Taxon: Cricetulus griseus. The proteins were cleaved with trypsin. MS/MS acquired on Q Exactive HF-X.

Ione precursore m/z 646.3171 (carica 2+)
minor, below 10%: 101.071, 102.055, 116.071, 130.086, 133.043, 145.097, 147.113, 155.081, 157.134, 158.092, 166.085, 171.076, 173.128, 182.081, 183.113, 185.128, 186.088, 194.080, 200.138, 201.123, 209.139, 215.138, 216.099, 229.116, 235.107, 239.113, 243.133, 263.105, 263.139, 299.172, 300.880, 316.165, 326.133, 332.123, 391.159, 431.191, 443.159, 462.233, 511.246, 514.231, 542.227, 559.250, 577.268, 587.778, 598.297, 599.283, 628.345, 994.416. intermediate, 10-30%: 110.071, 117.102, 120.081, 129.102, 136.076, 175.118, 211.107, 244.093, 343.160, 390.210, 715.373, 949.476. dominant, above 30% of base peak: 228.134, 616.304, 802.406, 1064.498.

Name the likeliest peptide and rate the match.
VQN[Deamidated]FSVPEGGTR
Confidence: 0.99

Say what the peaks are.
y1 (175.118); y4 (390.210); y6 (616.304); y7 (715.373); y8 (802.406); y9 (949.476); y10 (1064.498); b2 (228.134); b3 (343.160); b5 (577.268); y1-NH3 (158.092); y3-NH3 (316.165); y6-H2O (598.297); y6-NH3 (599.283); y11-H2O²⁺ (587.778); b2-NH3 (211.107); b3-NH3 (326.133); b5-H2O (559.250); a2 (200.138); int. GGT (216.099); int. FS (235.107); int. QN[Deamidated] (244.093); int. QN[Deamidated]F (391.159); imm(Q) (101.071); imm(E) (102.055); imm(F) (120.081)